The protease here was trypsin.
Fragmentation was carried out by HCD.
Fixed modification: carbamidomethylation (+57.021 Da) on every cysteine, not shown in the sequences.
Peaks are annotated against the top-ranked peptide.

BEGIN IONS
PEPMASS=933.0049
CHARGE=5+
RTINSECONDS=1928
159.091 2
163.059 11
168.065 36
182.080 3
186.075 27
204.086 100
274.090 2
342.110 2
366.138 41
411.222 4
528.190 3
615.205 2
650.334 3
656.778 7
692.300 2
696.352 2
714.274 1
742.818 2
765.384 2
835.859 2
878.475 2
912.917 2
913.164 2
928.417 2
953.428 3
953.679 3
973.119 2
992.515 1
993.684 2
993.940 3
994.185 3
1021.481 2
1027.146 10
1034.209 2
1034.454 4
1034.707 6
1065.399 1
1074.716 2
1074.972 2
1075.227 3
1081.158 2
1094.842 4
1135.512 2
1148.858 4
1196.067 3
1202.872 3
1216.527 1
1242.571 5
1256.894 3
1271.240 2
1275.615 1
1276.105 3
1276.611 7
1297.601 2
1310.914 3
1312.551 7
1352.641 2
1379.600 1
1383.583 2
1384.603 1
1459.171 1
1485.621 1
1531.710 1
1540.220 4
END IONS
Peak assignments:
imm W: 159.091
HexNAc-2H2O: 168.065
HexNAc-H2O: 186.075
HexNAc: 204.086
HexHexNAc: 366.138
Hex2HexNAc: 528.190
y6: 650.334
y12++: 656.778
y13++: 692.300
y14++: 742.818
b8: 765.384
y15++: 835.859
b9: 878.475
y8: 928.417
b10: 992.515
Y1+++: 1027.146
Y2+++: 1094.842
Y3+++: 1148.858
Y4+++: 1202.872
Y5+++: 1256.894
y12: 1312.551
y13: 1383.583
Y1++: 1540.220
What it could be:
#1 AEIHGGSLIN[Glycan:HexNAc4Hex6]LTWTAPGDDYDHGTAHK (0.90)
Modified residues: an N-glycan of composition HexNAc4Hex6 on N10
Precursor error: +0.2 ppm
Matched intensity: 72%
Bonds covered: 9 of 26
Order not shown by the fragments: A1-L8, L11-T12, P16-D19, Y20-D21, H22-K27